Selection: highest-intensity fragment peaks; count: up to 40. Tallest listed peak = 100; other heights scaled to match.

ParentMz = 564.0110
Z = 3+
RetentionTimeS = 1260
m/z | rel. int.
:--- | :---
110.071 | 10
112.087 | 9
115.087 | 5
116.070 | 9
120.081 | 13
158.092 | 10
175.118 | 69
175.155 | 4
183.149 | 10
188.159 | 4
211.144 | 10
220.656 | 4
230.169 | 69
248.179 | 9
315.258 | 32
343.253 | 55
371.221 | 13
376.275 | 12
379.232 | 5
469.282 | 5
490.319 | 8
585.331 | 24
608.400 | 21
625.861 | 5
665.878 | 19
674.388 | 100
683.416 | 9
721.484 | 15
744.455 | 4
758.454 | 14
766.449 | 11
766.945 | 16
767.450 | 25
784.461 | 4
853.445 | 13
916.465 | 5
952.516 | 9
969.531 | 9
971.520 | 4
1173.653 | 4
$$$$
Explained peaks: immonium R-NH3 at 112.09, y1-NH3 at 158.09, y1 at 175.12, PL-CO internal at 183.15, PL internal at 211.14, whole tag at 230.17, a1 at 315.26, b1 at 343.25, y6++ at 371.22, PPAL internal at 379.23, y5 at 585.33, b4 at 608.40, y11++ at 625.86, y12-NH3++ at 665.88, y12++ at 674.39, b5 at 721.48, b12++ at 758.45, y7-NH3 at 853.45, y8-NH3 at 952.52, y8 at 969.53
Suggested sequence: (+229.16)-LPPALVERPLAER, probability 99%
PTMs: a TMT 6/10/11-plex tag on the N-terminus
Elemental formula: C74[13C]4H133N20[15N]O20
Calculated monoisotopic mass: 1689.0140 Da
Mass error: -1.7 ppm
Cleavages seen: 7 of 12
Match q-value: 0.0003
Protein match: Exodeoxyribonuclease 7 large subunit (xseA, A0A5P6NB44)
Protein positions: 386-398

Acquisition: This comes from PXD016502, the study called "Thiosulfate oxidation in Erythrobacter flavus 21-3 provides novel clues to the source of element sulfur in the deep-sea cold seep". organism=Qipengyuania flava. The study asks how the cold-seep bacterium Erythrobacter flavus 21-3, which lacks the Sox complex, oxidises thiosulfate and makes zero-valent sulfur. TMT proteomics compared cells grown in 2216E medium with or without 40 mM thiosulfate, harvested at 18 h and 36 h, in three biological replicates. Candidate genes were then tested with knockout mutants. Conditions of this sample: strain: 21-3; genome: CP032228; material: cells; genotype: wild type; medium: 2216E marine broth in artificial seawater. Protease for the digest: trypsin. Acquisition details: instrument Q Exactive Plus, fragmentation HCD.